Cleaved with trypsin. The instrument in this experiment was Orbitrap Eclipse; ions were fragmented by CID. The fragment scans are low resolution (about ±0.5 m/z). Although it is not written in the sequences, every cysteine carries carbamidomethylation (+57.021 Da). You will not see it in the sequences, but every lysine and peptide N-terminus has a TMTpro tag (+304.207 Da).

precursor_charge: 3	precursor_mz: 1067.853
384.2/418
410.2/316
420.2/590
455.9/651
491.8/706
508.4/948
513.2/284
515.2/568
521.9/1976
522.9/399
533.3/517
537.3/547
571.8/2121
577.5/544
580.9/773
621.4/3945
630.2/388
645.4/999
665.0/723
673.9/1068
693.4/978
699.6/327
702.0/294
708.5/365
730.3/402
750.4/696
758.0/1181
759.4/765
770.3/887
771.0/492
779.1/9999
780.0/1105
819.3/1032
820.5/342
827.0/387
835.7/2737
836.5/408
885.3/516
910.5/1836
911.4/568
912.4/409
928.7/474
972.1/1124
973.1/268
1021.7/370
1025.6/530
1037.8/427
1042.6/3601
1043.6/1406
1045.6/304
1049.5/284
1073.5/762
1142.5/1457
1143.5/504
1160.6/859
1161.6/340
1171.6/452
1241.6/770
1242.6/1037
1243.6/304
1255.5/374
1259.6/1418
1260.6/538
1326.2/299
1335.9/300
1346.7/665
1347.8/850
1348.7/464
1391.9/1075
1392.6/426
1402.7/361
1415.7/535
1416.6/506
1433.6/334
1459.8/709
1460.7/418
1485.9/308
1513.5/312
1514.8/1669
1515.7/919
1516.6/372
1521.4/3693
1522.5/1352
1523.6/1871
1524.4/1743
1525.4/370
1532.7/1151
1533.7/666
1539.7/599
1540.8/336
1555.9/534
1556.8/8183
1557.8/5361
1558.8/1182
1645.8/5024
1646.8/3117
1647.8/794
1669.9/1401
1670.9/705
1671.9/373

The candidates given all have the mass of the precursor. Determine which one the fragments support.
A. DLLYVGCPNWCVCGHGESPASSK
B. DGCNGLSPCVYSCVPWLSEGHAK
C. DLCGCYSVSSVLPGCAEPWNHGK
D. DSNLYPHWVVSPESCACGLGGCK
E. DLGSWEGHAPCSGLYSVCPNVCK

Option C. Counting the matched b and y ions gives 6 for A, 7 for B, 35 for C, 8 for D and 7 for E.

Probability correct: 99%
Assigned peaks: y2 (508.4), y3 (645.4), y4 (759.4), y6 (1042.6), y6^2 (521.9), y7 (1171.6), y8 (1242.6), y9 (1402.7), y10 (1459.8), y11 (1556.8), y11^2 (779.1), y12 (1669.9), y12^2 (835.7), y15^2 (972.1), y16^2 (1021.7), y22^2 (1391.9), b1 (420.2), b2 (533.3), b3 (693.4), b4 (750.4), b5 (910.5), b6 (1073.5), b7 (1160.6), b8 (1259.6), b9 (1346.7), b9^2 (673.9), b10 (1433.6), b11 (1532.7), b12 (1645.8), b21^2 (1347.8), y6-NH3 (1025.6), y11-NH3 (1539.7), b7-H2O (1142.5), b8-H2O (1241.6), b10-H2O (1415.7), b11-H2O (1514.8), b11-H2O^2 (758.0), b5 iso1 (911.4), y6 iso1 (1043.6), b7-H2O iso1 (1143.5), b7 iso1 (1161.6), y8 iso1 (1243.6), b8 iso1 (1260.6), b10-H2O iso1 (1416.6), y10 iso1 (1460.7), b11-H2O iso1 (1515.7), b11 iso1 (1533.7), y11-NH3 iso1 (1540.8), y11 iso1 (1557.8), b12 iso1 (1646.8), y12 iso1 (1670.9)